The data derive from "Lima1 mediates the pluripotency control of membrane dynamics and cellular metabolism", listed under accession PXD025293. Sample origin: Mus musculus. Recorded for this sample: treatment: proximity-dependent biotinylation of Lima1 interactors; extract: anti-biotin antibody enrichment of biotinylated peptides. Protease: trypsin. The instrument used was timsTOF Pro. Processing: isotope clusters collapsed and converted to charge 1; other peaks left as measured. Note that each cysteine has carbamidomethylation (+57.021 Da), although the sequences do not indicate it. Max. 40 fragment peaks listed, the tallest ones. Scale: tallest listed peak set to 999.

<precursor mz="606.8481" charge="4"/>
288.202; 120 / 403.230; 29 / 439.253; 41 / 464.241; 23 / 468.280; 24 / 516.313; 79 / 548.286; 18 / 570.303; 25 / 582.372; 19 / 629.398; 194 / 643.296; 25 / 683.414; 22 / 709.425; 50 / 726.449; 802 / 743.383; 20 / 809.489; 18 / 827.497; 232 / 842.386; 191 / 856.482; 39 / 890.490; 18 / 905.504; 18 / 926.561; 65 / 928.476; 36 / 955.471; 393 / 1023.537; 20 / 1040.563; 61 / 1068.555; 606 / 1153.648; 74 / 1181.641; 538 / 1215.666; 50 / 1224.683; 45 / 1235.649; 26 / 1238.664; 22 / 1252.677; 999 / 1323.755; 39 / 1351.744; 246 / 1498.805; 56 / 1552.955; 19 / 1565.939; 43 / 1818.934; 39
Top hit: YEGRHQALLLAVFVTPLIDLR (0.99)
Modified residues: none; Calculated monoisotopic mass: 2423.3689 Da; Mass error: -2.3 ppm; Intensity explained: 92%; Cleavages seen: 14 of 20; Protein: DNA mismatch repair protein Msh2 (Msh2, P43247); Location: 424-444; Species: Mus musculus; Precursor neutral mass: 2423.363 Da; Order taken from the database: Y1-H5, Q6-A7, L20-R21
Fragment annotation:
288.202; 120 = y2 / 403.230; 29 = y3 / 439.253; 41 = internal PLID / 464.241; 23 = unassigned / 468.280; 24 = unassigned / 516.313; 79 = y4 / 548.286; 18 = unassigned / 570.303; 25 = unassigned / 582.372; 19 = unassigned / 629.398; 194 = y5 / 643.296; 25 = b5 / 683.414; 22 = unassigned / 709.425; 50 = y6-NH3 / 726.449; 802 = y6 / 743.383; 20 = unassigned / 809.489; 18 = y7-H2O / 827.497; 232 = y7 / 842.386; 191 = b7 / 856.482; 39 = unassigned / 890.490; 18 = unassigned / 905.504; 18 = unassigned / 926.561; 65 = y8 / 928.476; 36 = unassigned / 955.471; 393 = b8 / 1023.537; 20 = unassigned / 1040.563; 61 = a9 / 1068.555; 606 = b9 / 1153.648; 74 = a10 / 1181.641; 538 = b10 / 1215.666; 50 = unassigned / 1224.683; 45 = a11 / 1235.649; 26 = b11-NH3 / 1238.664; 22 = unassigned / 1252.677; 999 = b11 / 1323.755; 39 = a12 / 1351.744; 246 = b12 / 1498.805; 56 = b13 / 1552.955; 19 = unassigned / 1565.939; 43 = unassigned / 1818.934; 39 = unassigned